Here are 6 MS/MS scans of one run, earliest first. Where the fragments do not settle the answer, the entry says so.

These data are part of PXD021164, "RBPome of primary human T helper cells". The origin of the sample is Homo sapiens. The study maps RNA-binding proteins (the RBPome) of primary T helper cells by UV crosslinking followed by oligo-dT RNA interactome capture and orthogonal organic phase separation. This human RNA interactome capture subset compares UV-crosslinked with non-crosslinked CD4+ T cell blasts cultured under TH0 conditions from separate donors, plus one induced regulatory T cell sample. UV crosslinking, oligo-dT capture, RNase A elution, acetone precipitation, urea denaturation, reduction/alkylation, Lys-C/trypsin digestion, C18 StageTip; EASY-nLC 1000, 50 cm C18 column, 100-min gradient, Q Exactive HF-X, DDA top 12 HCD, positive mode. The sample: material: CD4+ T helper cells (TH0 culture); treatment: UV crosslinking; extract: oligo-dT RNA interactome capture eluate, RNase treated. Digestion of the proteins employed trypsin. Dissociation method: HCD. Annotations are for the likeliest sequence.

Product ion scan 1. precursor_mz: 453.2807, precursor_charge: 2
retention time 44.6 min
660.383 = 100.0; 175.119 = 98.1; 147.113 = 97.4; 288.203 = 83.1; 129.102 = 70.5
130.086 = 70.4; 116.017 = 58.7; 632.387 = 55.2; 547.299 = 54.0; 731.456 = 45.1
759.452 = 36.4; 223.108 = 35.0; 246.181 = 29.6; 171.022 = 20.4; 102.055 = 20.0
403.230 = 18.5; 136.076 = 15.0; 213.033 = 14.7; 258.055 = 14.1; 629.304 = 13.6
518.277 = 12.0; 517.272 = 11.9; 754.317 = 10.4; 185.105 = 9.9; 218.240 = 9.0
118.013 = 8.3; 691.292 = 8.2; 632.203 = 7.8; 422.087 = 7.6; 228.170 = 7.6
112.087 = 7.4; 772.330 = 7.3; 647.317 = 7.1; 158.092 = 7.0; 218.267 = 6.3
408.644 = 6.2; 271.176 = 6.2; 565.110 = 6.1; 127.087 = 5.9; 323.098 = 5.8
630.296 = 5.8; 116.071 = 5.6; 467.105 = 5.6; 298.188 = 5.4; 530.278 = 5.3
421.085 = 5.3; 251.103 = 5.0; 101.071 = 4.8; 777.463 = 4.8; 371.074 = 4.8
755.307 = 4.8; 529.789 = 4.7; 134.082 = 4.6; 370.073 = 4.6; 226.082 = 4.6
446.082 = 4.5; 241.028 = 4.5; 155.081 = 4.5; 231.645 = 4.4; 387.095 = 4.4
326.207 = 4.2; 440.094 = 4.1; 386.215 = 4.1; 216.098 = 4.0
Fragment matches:
- 147.113: y1 +K
- 246.181: y2 +V
- 547.299: b4
- 660.383: b5 +I
- 759.452: b6 +V
- 129.102: y1-18
- 130.086: y1-17
- 228.170: y2-18
- 632.387: a5
- 731.456: a6
- 112.087: imm R-17
- 136.076: imm Y
Proposed peptide: [+57.0215]-RYIGIVK
Confidence: 35%

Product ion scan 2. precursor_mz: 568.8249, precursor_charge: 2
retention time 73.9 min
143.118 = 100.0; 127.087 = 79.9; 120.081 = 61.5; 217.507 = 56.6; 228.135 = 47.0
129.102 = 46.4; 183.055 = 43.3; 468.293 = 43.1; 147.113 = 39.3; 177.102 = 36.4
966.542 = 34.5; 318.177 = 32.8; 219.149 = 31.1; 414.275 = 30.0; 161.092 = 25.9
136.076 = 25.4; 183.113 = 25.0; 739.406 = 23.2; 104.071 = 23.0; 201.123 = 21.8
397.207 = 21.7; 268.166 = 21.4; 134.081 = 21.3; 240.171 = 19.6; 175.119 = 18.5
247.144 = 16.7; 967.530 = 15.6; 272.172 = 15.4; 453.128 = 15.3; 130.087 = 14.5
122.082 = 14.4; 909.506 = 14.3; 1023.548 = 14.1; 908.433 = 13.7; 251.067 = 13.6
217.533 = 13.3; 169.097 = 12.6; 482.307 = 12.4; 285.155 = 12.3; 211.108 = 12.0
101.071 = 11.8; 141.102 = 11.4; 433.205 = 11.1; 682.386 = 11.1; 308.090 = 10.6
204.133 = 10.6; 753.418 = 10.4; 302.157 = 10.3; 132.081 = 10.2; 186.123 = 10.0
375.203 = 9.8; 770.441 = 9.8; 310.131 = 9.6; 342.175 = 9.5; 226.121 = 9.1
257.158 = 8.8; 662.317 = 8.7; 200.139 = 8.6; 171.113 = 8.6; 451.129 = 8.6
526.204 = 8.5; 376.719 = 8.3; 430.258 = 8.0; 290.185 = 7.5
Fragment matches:
- 175.119: y1 +R
- 272.172: y2 +P
- 468.293: y4 +PV
- 682.386: y6 +DV
- 909.506: y9 +GGI
- 966.542: y10 +G
- 171.113: b1 +[+57.0215]-I
- 228.135: b2 +G
- 285.155: b3 +G
- 342.175: b4 +G
- 143.118: a1
- 200.139: a2
- 257.158: a3
Proposed peptide: [+57.0215]-IGGGIDVPVPR
Confidence: 45%
Alternative assignments: IGGGID[+57.0215]VPVPR, 30%

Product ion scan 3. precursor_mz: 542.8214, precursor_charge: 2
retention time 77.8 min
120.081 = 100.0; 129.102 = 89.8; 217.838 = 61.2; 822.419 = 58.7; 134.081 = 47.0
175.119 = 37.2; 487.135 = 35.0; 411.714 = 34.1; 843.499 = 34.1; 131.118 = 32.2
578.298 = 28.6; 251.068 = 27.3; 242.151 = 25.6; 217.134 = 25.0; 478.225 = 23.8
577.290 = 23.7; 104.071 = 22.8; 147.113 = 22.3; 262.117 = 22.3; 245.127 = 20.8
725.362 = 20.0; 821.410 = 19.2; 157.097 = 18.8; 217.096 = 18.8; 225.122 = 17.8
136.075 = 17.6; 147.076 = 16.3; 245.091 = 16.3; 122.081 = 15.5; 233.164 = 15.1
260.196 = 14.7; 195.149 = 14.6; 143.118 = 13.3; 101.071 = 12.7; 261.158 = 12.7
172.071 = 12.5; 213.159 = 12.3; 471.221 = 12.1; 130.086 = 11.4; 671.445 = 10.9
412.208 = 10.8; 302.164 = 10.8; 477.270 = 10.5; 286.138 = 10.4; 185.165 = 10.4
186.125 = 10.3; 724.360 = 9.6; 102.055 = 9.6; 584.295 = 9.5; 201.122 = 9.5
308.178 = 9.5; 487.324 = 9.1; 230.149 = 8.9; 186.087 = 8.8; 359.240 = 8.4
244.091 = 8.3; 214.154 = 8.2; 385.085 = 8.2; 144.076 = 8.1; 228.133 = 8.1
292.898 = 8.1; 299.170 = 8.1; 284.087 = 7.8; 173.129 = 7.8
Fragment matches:
- 147.113: y1 +K
- 260.196: y2 +L
- 487.324: y4 +NI
- 671.445: y6 +AI
- 843.499: y7 +D[+57.0215]
- 242.151: b2 +LQ
- 129.102: y1-18
- 130.086: y1-17
- 477.270: y8-18(2+)
- 225.122: b2-17
- 214.154: a2
- 101.071: imm Q
Proposed peptide: LQD[+57.0215]AINILK
Confidence: 40%

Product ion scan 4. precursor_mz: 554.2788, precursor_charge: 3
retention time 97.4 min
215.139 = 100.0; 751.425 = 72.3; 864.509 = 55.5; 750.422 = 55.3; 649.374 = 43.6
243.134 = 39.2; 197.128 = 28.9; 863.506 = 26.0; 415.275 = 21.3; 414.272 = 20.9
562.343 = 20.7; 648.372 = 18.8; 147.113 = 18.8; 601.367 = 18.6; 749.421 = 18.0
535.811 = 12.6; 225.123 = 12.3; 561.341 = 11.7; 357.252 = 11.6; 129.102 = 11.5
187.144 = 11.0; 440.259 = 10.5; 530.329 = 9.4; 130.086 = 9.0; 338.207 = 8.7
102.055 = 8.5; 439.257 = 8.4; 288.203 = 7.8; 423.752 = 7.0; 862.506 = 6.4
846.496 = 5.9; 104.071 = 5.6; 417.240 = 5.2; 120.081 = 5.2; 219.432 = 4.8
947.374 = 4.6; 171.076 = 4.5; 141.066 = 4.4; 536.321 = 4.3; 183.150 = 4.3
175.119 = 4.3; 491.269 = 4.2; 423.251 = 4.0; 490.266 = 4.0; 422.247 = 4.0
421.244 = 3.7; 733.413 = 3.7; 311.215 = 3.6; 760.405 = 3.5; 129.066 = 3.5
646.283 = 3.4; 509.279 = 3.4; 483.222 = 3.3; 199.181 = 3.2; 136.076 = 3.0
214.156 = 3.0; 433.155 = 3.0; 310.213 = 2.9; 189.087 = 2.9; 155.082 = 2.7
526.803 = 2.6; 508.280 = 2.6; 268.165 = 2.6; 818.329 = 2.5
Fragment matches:
- 175.119: y1 +R
- 288.203: y2 +L
- 530.329: y4 +IE
- 601.367: y5 +A
- 422.247: y7(2+) +EI
- 508.280: y9(2+) +GD
- 197.128: b2 +VP
- 483.222: b4 +D[+57.0215]N
- 646.283: b5 +Y
- 818.329: b7 +GD
- 947.374: b8 +E
- 102.055: imm E
- 136.076: imm Y
Proposed peptide: VPD[+57.0215]NYGDEIAIELR
Confidence: 30%

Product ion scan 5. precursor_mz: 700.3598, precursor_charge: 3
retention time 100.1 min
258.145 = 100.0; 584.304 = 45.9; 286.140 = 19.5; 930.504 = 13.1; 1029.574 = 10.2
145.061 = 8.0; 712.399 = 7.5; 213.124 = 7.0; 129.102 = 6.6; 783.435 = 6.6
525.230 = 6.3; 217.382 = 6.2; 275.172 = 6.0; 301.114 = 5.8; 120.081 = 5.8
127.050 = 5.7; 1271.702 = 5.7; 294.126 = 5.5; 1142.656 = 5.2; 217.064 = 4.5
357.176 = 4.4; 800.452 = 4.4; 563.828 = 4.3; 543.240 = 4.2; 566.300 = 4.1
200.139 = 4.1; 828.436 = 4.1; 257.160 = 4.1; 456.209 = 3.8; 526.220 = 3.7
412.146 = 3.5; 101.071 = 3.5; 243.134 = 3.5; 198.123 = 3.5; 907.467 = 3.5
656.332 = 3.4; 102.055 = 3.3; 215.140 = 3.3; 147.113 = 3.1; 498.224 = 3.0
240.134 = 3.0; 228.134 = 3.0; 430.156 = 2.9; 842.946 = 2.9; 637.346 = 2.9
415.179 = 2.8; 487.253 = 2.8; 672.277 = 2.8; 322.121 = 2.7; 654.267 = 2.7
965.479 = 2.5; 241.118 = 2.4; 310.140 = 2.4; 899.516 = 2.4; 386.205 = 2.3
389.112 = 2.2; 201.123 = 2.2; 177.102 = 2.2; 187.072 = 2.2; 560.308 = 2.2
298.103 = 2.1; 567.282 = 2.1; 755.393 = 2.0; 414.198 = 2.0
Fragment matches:
- 147.113: y1 +K
- 275.172: y2 +Q
- 487.253: y4 +PD
- 584.304: y5 +P
- 712.399: y6 +K
- 783.435: y7 +A
- 930.504: y8 +F
- 1029.574: y9 +V
- 1142.656: y10 +I
- 1271.702: y11 +E
- 842.946: y15(2+)
- 907.467: y16(2+) +E
- 286.140: b2 +[+57.0215]-DL
- 415.179: b3 +E
- 129.102: y1-18
- 257.160: y2-18
- 567.282: y5-17
- 145.061: a1
- 258.145: a2
- 187.072: int. EG
- 200.139: int. AK
- 215.140: int. LE-28
- 228.134: int. NI
- 243.134: int. LE
- 301.114: int. GEN
- 310.140: int. PPD
- 357.176: int. ENI
- 414.198: int. GENI
- 430.156: int. EGEN
- 101.071: imm Q
- 102.055: imm E
- 120.081: imm F
Proposed peptide: [+57.0215]-DLEGENIEIVFAKPPDQK
Confidence: 50%
Alternative assignments: D[+57.0215]LEGENIEIVFAKPPDQK, 20%

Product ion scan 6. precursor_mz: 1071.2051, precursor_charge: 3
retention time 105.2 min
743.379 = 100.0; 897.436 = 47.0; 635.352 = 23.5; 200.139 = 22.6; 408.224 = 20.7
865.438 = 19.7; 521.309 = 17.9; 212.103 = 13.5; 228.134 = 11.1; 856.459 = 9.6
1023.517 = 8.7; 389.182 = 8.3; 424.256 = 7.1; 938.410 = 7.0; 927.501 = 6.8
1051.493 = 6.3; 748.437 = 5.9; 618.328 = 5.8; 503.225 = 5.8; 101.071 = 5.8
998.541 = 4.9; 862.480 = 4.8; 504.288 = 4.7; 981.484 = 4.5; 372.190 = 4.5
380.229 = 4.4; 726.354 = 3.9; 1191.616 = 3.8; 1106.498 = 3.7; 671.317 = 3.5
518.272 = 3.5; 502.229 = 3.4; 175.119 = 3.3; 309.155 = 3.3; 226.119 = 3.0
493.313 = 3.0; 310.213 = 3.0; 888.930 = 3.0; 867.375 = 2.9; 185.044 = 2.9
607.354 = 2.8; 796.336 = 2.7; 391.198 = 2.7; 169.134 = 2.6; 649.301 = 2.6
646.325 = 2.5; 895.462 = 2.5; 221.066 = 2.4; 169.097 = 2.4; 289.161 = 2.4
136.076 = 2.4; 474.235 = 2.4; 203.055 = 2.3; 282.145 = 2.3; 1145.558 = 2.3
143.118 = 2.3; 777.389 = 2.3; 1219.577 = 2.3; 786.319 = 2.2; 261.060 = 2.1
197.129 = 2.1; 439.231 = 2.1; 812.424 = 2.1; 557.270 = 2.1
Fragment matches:
- 175.119: y1 +R
- 289.161: y2 +N
- 518.272: y4 +TQ
- 646.325: y5 +Q
- 743.379: y6 +P
- 372.190: y6(2+)
- 856.459: y7 +I
- 927.501: y8 +A
- 998.541: y9 +A
- 1145.558: y10 +M[+15.9949]
- 897.436: y16(2+)
- 981.484: y18(2+) +PA
- 228.134: b2 +[+57.0215]-AV
- 439.231: b4 +PN
- 635.352: b6 +PV
- 748.437: b7 +I
- 862.480: b8 +N
- 726.354: y6-17
- 865.438: y16-64(2+)
- 888.930: y16-17(2+)
- 618.328: b6-17
- 101.071: a1
- 200.139: a2
- 607.354: a6
- 169.097: int. PA
- 169.134: int. VP-28
- 197.129: int. VP
- 212.103: int. PN
- 226.119: int. QP
- 282.145: int. PPS
- 309.155: int. PNP
- 310.213: int. PVI
- 389.182: int. PYQ
- 408.224: int. VPNP
- 424.256: int. NPVI
- 502.229: int. PPSGY
- 503.225: int. NPYQ
- 521.309: int. PNPVI
- 557.270: int. PYQPA
- 649.301: int. PPSGYF
- 136.076: imm Y
Proposed peptide: [+57.0215]-AVPNPVINPYQPAPPSGYFM[+15.9949]AAIPQTQNR
Confidence: 70%